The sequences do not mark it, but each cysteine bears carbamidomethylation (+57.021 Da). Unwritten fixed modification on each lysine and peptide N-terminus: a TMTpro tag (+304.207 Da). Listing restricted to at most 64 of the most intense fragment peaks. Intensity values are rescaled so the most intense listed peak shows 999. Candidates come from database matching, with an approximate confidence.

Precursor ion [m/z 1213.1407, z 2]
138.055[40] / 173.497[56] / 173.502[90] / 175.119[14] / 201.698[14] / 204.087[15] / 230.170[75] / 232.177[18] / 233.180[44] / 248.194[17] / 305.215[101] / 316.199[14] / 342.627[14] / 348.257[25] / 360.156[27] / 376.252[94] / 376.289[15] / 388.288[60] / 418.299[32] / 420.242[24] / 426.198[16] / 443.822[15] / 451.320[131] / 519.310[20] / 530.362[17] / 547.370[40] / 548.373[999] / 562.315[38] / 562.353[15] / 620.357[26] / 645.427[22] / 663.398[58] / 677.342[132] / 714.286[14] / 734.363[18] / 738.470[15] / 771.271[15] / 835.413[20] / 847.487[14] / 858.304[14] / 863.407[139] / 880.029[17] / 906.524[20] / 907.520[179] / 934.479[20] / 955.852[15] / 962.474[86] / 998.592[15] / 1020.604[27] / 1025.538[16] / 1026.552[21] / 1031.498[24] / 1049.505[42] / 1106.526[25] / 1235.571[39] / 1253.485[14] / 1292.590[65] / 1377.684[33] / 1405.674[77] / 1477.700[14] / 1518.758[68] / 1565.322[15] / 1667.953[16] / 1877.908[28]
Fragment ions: 451.320 y1 +K | 548.373 y2 +P | 663.398 y3 +D | 907.520 y5 +PF | 1020.604 y6 +L | 376.252 b1 +A | 562.315 b3 +GE | 677.342 b4 +D | 734.363 b5 +G | 863.407 b6 +E | 962.474 b7 +V | 1049.505 b8 +S | 1106.526 b9 +G | 1235.571 b10 +E | 1292.590 b11 +G | 1405.674 b12 +L | 1518.758 b13 +L | 1877.908 b16 +PFD | 530.362 y2-H2O | 1031.498 b8-H2O | 348.257 a1 | 835.413 a6 | 934.479 a7 | 1377.684 a12 | 360.156 internal PFD | 305.215 intact tag
Ranking: {"AGEDGEVSGEGLLPFDPK": "99%"}
Chemical formula: C95[13C]14H171N21[15N]4O36
Calculated mass: 2424.2670 Da
Bond coverage: 15 of 17
Source protein: Activating signal cointegrator 1 complex subunit 3 (Ascc3, F1LPQ2)
Taxon: Rattus norvegicus
Measured neutral mass: 2424.267 Da
Residues whose order the peaks leave open: G2-E3, P14-F15

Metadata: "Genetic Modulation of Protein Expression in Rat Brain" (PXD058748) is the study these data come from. The sample was taken from Rattus norvegicus. Sample details: material: whole brain. Protein digestion was performed with trypsin. Data were collected with HCD fragmentation on Orbitrap Fusion.